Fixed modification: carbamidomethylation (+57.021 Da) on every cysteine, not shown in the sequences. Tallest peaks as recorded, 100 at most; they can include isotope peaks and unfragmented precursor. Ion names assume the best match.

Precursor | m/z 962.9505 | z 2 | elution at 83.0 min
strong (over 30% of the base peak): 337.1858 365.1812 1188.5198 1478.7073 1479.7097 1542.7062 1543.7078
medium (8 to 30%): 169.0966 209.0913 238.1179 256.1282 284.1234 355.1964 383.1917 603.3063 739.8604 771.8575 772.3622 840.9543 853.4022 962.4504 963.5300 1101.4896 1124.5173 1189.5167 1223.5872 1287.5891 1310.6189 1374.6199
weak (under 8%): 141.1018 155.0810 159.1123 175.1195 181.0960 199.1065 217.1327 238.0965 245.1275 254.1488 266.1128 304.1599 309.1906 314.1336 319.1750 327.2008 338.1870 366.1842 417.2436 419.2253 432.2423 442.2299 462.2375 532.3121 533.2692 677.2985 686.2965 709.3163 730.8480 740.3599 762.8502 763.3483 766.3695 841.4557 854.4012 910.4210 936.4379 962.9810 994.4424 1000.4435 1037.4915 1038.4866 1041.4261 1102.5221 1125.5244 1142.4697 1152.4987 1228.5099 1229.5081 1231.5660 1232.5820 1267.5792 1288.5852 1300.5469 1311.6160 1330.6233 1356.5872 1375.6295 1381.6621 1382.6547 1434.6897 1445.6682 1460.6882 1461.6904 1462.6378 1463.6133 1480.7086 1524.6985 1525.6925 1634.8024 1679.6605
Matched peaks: 1478.7073 y_14-CH4SO | 1542.7062 y_14 | 1479.7097 y_14-CH4SO isotope | 1543.7078 y_14 isotope | 1188.5198 y_10 | 365.1812 b_4-H2O | 771.8575 y_14(2+) | 209.0913 b_2-H2O | 1124.5173 y_10-CH4SO | 1374.6199 y_12 | 1310.6189 y_12-CH4SO | 256.1282 a_3 | 355.1964 a_4 | 1287.5891 y_11 | 772.3622 y_14(2+) isotope | 853.4022 y_7 | 1189.5167 y_10 isotope | 284.1234 b_3 | 383.1917 b_4 | 169.0966 internal-PA | 1101.4896 y_9 | 603.3063 y_5 | 739.8604 y_14-CH4SO(2+) | 1223.5872 y_11-CH4SO | 141.1018 internal-PA-CO | 1311.6160 y_12-CH4SO isotope | 1375.6295 y_12 isotope | 417.2436 y_3 | 1445.6682 y_13 | 175.1195 y_1 | 1037.4915 y_9-CH4SO | 762.8502 y_14-H2O(2+) | 740.3599 y_14-CH4SO(2+) isotope | 766.3695 y_6 | 1524.6985 y_14-H2O | 1125.5244 y_10-CH4SO isotope | 1381.6621 y_13-CH4SO | 533.2692 b_6-H2O | 936.4379 y_8-CH4SO | 254.1488 internal-PGV | 1288.5852 y_11 isotope | 155.0810 internal-PG | 1000.4435 y_8 | 462.2375 b_5-H2O | 304.1599 y_2 | 442.2299 internal-PASVS | 1634.8024 y_16-CH4SO | 763.3483 y_14-H2O(2+) isotope | 266.1128 b_3-H2O | 854.4012 y_7 isotope | 1480.7086 y_14-CH4SO 2nd isotope | 366.1842 b_4-H2O isotope | 1525.6925 y_14-H2O isotope | 1356.5872 y_12-H2O | 1382.6547 y_13-CH4SO isotope | 1038.4866 y_9-CH4SO isotope | 199.1065 a_2
Best hit: EPGVPASVSTM[Oxidation]SYGELER [confident]
Mods: oxidation on M11
Formula: C81H129N21O31S
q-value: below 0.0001

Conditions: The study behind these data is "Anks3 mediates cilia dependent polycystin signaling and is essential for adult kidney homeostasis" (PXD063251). Origin (species): Mus musculus. Sample conditions: strain: Pkd1 flox/flox; Pax8rtTA; TetOCre; material: primary kidney cell culture; extract: anti-Anks3 immunoprecipitate, 75 kDa gel band. Protease used: trypsin. Measurements were performed with Q Exactive Plus as the instrument.